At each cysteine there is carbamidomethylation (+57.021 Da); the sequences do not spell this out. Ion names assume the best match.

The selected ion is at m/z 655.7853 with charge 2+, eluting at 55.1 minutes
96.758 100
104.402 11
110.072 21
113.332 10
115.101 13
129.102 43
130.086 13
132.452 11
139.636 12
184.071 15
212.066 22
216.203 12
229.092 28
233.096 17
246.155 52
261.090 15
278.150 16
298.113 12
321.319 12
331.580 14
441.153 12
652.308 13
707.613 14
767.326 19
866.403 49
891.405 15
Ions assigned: y2 (246.16), y5 (652.31), y6 (767.33), y7 (866.40), b2 (229.09), b2-NH3 (212.07), b3-H2O (298.11)
Top candidate: NNSEVDYQDAR
Estimated probability: 99%
Runners-up: n/a
PTMs: none | Elemental formula: C52H79N17O23 | Calculated mass: 1309.5535 Da | Precursor mass error: +2.0 ppm | Bond coverage: 5 of 10 | Precursor neutral mass: 1309.556 Da | Stretches of unproven order: S3-E4, Y7-D9, A10-R11

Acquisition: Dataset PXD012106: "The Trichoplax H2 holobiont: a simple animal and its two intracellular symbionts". Sample: Trichoplax sp. H2. Enzyme used for proteolysis: trypsin. Spectra from Q Exactive, fragmentation method HCD.